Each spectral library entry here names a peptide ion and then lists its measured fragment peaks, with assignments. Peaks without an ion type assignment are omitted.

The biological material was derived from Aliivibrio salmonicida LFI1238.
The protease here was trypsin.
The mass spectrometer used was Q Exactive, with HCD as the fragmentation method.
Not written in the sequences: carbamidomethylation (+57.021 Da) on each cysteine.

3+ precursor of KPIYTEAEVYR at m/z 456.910
```text
1. Peak: 102.06, Intensity: 1.00 <Imm-E>
2. Peak: 112.09, Intensity: 0.05 <Imm-R-NH3>
3. Peak: 136.08, Intensity: 0.91 <Imm-Y>
4. Peak: 158.09, Intensity: 0.12 <y1-NH3+>
5. Peak: 175.12, Intensity: 0.72 <y1+>
6. Peak: 209.13, Intensity: 0.06 <b2-NH3+>
7. Peak: 226.15, Intensity: 0.17 <b2+>
8. Peak: 293.17, Intensity: 0.05 <b5-H2O++>
9. Peak: 321.16, Intensity: 0.27 <y2-NH3+>
10. Peak: 321.23, Intensity: 0.19 <b3-H2O+>
11. Peak: 338.18, Intensity: 0.65 <y2+>
12. Peak: 339.24, Intensity: 0.24 <b3+>
13. Peak: 374.21, Intensity: 0.08 <internal PIY>
14. Peak: 437.25, Intensity: 0.70 <y3+>
15. Peak: 502.30, Intensity: 0.21 <b4+>
16. Peak: 548.28, Intensity: 0.14 <y4-H2O+>
17. Peak: 566.29, Intensity: 0.56 <y4+>
18. Peak: 585.34, Intensity: 0.20 <b5-H2O+>
19. Peak: 603.35, Intensity: 0.16 <b5+>
20. Peak: 637.33, Intensity: 0.44 <y5+>
21. Peak: 714.38, Intensity: 0.06 <b6-H2O+>
22. Peak: 732.39, Intensity: 0.19 <b6+>
23. Peak: 803.43, Intensity: 0.10 <b7+>
```
Confidence in the match: near certain